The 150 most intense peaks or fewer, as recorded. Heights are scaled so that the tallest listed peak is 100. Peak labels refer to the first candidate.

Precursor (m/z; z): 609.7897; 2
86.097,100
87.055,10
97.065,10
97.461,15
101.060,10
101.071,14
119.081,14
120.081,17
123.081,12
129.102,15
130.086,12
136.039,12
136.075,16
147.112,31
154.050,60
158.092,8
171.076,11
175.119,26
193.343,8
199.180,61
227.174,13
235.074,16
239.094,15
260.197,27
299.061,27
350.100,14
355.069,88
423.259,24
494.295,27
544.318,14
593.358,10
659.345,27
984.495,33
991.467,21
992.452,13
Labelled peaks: y1 +K 147.112, y2 +L 260.197, y3 +Y 423.259, y4 +A 494.295, y5 +V 593.358, y8 +DEF 984.495, b2 +SM[+15.9949] 235.074, b3 +D 350.100, y1-H2O 129.102, y1-NH3 130.086, b2-CH4SO 171.076, imm. L/I 86.097, imm. F 120.081, imm. Y 136.075
Best match: SM[+15.9949]DEFVAYLK
Confidence in the match: confident, 99%
Next best: none found
Theoretical neutral mass: 1217.5638 Da | Error: +0.8 ppm | Bonds covered: 7 of 9 | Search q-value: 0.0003 | Source protein: Uncharacterized protein (CHLRE_01g010400v5, A8HP72) | Protein's organism: Chlamydomonas reinhardtii | Measured neutral mass: 1217.565 Da

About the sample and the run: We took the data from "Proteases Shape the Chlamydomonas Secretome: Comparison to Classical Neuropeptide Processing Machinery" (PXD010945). Sample origin: Chlamydomonas reinhardtii. Sample details: material: soluble secretome of mating gametes; extract: SDS-PAGE gel slice, tryptic digest. Peptides were produced with trypsin as the protease. MS instrument: Orbitrap Fusion.